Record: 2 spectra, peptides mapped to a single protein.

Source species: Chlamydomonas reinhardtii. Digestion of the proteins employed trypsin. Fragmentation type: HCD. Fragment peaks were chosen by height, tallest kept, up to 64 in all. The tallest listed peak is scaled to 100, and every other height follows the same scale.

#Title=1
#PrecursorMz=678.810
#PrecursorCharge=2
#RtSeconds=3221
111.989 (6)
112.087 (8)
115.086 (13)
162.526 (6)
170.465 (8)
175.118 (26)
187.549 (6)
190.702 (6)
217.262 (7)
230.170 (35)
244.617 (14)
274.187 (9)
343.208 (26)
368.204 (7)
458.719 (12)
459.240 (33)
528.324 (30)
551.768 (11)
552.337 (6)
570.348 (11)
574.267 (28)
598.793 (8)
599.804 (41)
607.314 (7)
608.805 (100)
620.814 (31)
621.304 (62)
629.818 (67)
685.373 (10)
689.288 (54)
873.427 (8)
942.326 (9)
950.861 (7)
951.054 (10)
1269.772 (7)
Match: [TMT6plex]-GGDDDARS[Phospho]VR
Estimated confidence: confident, 99%
Marked peaks:
175.12 y1
274.19 y2
459.24 b3
574.27 b4
689.29 b5
458.72 b7²⁺
343.21 y3-H3PO4
570.35 y5-H3PO4
685.37 y6-H3PO4
629.82 prec-H3PO4²⁺
112.09 R-NH3 immonium
230.17 cleaved tag

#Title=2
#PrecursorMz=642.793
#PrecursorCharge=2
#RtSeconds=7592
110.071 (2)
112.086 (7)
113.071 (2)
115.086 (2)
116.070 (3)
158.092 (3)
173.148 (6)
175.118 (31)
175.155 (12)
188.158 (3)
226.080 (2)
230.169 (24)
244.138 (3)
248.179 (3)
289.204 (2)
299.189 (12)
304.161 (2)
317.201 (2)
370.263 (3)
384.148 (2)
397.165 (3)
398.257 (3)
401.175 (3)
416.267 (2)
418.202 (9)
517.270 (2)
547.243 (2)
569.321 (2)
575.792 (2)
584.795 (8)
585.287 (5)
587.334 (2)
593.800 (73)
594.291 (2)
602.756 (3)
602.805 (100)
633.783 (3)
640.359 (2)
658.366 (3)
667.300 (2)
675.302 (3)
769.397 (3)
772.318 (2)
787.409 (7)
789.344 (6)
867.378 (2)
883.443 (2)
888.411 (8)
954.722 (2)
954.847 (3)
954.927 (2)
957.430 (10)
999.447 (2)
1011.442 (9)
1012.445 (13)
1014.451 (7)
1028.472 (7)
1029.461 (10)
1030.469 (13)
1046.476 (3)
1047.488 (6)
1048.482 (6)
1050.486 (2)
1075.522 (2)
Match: [TMT6plex]-S[Phospho]VNGAENER
Estimated confidence: confident, 99%
Marked peaks:
175.12 y1
304.16 y2
418.20 y3
547.24 y4
675.30 y6
789.34 y7
888.41 y8
397.17 b1
667.30 b4
867.38 b6
158.09 y1-NH3
401.18 y3-NH3
772.32 y7-NH3
398.26 b2-H3PO4
569.32 b4-H3PO4
640.36 b5-H3PO4
769.40 b6-H3PO4
883.44 b7-H3PO4
593.80 prec-H3PO4²⁺
633.78 prec-H2O²⁺
112.09 R-NH3 immonium
230.17 cleaved tag

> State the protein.
Dynein axonemal intermediate chain 4 (BOP5, Q5XPS1).

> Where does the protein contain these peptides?
SVNGAENER (68-76), GGDDDARSVR (547-556).

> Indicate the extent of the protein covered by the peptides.
Sequence coverage is 2% (19 of 1057 residues).